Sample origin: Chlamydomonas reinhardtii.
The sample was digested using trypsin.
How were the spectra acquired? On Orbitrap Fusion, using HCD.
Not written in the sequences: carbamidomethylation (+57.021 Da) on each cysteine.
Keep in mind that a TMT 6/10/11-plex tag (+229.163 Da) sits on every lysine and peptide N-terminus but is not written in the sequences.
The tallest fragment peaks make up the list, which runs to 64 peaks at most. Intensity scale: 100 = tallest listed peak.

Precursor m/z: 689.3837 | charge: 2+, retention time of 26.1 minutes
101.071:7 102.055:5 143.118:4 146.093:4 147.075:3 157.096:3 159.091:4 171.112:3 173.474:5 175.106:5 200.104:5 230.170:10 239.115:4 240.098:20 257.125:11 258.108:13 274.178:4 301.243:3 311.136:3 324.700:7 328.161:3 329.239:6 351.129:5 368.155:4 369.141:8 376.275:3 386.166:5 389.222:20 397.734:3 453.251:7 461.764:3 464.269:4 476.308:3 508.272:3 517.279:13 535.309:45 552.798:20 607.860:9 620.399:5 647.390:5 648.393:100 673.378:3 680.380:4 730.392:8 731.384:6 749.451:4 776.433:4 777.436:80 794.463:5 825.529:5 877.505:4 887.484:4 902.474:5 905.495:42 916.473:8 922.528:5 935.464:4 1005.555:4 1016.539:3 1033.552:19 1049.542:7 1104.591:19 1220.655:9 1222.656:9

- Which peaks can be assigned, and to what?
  {"175.106": "y2 +GV", "274.178": "y3 +V", "464.269": "b2 +SF", "535.309": "b3 +A", "648.393": "b4 +I", "777.436": "b5 +E", "905.495": "b6 +Q", "1033.552": "b7 +Q", "1104.591": "b8 +A", "157.096": "y2-H2O", "887.484": "b6-H2O", "620.399": "a4", "877.505": "a6", "1005.555": "a7", "680.380": "precursor-H2O(2+)", "143.118": "int. AV-CO", "171.112": "int. AV", "200.104": "int. QA", "240.098": "int. EQ-H2O", "257.125": "int. QQ", "258.108": "int. EQ", "328.161": "int. QQA", "368.155": "int. EQQ-H2O", "386.166": "int. EQQ", "101.071": "imm Q", "102.055": "imm E", "230.170": "intact tag"}

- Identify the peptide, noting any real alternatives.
  * SFAIEQQAVGV 99%